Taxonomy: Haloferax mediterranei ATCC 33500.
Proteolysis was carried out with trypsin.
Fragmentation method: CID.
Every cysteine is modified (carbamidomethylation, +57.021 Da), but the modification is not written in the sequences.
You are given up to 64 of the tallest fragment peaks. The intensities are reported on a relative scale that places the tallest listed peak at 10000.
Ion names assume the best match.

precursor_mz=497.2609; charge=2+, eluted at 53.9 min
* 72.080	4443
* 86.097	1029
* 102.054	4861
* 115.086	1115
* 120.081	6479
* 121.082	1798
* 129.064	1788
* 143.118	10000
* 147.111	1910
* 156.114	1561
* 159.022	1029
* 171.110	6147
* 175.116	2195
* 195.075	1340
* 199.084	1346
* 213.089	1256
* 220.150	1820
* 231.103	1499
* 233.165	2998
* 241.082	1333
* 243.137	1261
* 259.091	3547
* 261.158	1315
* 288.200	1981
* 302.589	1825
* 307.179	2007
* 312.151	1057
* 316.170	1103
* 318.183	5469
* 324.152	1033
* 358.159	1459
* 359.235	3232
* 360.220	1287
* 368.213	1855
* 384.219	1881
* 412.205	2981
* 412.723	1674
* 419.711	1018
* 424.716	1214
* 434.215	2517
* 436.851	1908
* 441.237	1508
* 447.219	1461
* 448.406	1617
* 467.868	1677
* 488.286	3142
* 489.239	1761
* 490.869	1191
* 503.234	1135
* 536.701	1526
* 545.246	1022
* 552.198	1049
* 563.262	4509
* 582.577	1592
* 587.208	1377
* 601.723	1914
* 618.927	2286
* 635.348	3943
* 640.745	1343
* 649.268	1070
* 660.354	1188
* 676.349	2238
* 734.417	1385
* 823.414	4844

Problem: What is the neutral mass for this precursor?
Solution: 992.507 Da. Working: subtract the proton mass 1.00728 from the m/z, then multiply by 2.

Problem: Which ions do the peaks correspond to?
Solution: y1+ +R = 175.116, y3+ +MQ = 434.215, y4+ +E = 563.262, y5+ +L = 676.349, y6+ +F = 823.414, y6++ = 412.205, b2+ +AV = 171.110, b3+ +F = 318.183, y4-H2O+ = 545.246, a2+ = 143.118, imm. V = 72.080, imm. L/I = 86.097, imm. E = 102.054, imm. F = 120.081, imm. F isotope = 121.082

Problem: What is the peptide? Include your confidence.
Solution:
1. AVFLEMQR (0.98)

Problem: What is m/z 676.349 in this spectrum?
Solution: The peak at m/z 676.349 is the ion y5+, which here means the last 5 residues (LEMQR), charge 1+.

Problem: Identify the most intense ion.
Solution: Assignment for m/z 143.118: a2+, i.e. the first 2 residues (AV), charge 1+, minus CO.